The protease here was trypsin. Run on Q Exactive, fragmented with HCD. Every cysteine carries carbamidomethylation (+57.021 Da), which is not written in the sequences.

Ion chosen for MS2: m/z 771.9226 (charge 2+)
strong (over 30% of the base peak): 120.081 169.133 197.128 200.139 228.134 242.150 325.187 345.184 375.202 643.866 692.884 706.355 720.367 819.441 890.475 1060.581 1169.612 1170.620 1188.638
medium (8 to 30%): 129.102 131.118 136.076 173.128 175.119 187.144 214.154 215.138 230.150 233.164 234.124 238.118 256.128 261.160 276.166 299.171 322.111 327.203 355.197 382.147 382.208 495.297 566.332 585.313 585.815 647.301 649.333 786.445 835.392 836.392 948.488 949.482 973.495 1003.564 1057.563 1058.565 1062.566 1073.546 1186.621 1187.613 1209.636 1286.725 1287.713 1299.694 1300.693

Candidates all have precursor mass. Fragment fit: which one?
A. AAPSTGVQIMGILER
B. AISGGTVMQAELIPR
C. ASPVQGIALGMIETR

Option: C; peptide: ASPVQGIALGMIETR. Ion matches (b and y): 1 for A, 1 for B and 13 for C.

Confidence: confident
Peak annotations:
175.119,y1
276.166,y2
649.333,y5
706.355,y6
819.441,y7
890.475,y8
1003.564,y9
1060.581,y10
1188.638,y11
1287.713,y12
692.884,y13(2+)
256.128,b3
355.197,b4
1170.620,y11-H2O
585.815,y11-H2O(2+)
238.118,b3-H2O
228.134,a3
327.203,a4
242.150,int GIA
299.171,int QGI
325.187,int PVQ
382.208,int PVQG
566.332,int PVQGIA